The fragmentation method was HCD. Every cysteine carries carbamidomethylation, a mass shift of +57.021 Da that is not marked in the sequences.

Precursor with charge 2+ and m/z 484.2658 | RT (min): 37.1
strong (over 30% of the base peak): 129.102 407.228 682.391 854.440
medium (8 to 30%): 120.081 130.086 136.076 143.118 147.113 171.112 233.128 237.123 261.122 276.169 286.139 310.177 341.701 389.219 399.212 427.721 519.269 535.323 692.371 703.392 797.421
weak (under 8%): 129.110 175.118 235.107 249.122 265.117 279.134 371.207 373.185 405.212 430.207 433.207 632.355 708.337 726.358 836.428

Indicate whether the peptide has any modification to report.
None.

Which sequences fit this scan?
LGDFKPYK
Confidence in the match: 99%

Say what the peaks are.
Imm-F at 120.081 | y1-H2O at 129.102 | y1-NH3 at 130.086 | Imm-Y at 136.076 | a2 at 143.118 | y1 at 147.113 | b2 at 171.112 | int(PY-CO) at 233.128 | int(PY) at 261.122 | int(FK) at 276.169 | b3 at 286.139 | y2 at 310.177 | y5^2 at 341.701 | y3-H2O at 389.219 | y6^2 at 399.212 | a4 at 405.212 | y3 at 407.228 | y7^2 at 427.721 | b4 at 433.207 | y4 at 535.323 | y5 at 682.391 | y6 at 797.421 | y7-H2O at 836.428 | y7 at 854.440